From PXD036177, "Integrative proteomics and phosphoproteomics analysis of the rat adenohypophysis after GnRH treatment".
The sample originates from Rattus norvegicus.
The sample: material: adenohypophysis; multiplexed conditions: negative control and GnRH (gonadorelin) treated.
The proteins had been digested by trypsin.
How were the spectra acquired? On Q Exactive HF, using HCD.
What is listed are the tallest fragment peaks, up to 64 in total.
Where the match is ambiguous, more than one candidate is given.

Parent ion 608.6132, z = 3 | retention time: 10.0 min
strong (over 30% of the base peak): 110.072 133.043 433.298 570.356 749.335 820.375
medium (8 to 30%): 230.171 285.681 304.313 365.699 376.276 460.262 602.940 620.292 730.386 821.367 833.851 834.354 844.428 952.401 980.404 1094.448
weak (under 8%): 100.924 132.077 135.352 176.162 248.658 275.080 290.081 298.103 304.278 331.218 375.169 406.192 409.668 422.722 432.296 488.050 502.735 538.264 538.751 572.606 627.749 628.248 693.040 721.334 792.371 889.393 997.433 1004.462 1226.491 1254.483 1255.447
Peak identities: 110.072 [imm(H)] | 133.043 [imm(C(cam))] | 230.171 [intact tag] | 275.080 [int C(+57.02)N] | 285.681 [y3++] | 290.081 [int EC(+57.02)] | 331.218 [b1] | 365.699 [y4++] | 376.276 [y1] | 422.722 [y5++] | 433.298 [y2] | 460.262 [b2] | 502.735 [y6++] | 570.356 [y3] | 602.940 [prec-NH3+++] | 620.292 [b3] | 730.386 [y4] | 749.335 [b4] | 820.375 [b5] | 844.428 [y5] | 980.404 [b6] | 1004.462 [y6] | 1094.448 [b7] | 1254.483 [b8]
Interpretation: (+229.16)-TEC(+57.02)EAC(+57.02)NC(+57.02)HGK(+229.16)
Certainty: 99%
Modifications: a TMT 6/10/11-plex tag on the N-terminus, carbamidomethylation on C3, carbamidomethylation on C6, carbamidomethylation on C8 and a TMT 6/10/11-plex tag on K11 | Elemental formula: C66[13C]8H120N20[15N]2O25S3 | Share of listed intensity explained: 75% | Bonds covered: 10 of 10 | Observed mass: 1822.818 Da | Residues whose order the peaks leave open: none